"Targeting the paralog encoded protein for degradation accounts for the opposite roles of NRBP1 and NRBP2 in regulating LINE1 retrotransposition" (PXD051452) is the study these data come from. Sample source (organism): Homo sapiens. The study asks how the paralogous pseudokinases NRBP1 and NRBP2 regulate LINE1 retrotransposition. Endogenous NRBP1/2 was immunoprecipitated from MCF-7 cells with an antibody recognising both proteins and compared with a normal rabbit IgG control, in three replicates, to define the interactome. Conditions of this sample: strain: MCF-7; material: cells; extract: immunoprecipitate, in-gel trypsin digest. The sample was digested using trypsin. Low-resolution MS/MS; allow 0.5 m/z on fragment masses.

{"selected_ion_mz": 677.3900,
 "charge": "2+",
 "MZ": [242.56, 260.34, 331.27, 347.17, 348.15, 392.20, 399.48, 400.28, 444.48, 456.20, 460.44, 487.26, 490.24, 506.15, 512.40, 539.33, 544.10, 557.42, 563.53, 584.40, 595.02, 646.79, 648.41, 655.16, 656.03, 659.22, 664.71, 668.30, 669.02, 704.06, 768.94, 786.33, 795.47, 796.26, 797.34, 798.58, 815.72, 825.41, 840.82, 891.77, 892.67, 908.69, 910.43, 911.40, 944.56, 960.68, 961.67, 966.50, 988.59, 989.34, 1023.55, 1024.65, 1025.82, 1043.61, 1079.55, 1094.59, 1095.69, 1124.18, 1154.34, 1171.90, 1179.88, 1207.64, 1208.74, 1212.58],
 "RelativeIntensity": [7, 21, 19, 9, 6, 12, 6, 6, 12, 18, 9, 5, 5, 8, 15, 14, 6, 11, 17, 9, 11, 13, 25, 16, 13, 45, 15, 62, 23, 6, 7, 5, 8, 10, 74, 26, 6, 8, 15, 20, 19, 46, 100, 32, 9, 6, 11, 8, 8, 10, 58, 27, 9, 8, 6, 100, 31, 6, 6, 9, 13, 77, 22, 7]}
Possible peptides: {"(+26)-RQVEEEILALK": "likely, 80%"}
Precursor neutral mass: 1352.765 Da
Assigned peaks: 331.27 [y3] | 557.42 [y5] | 944.56 [y8] | 1043.61 [y9] | 539.33 [b4] | 797.34 [b6] | 910.43 [b7] | 1023.55 [b8] | 512.40 [b8(2+)] | 1094.59 [b9] | 1207.64 [b10] | 392.20 [b3-18] | 911.40 [b7+i] | 1024.65 [b8+i] | 1095.69 [b9+i] | 1208.74 [b10+i]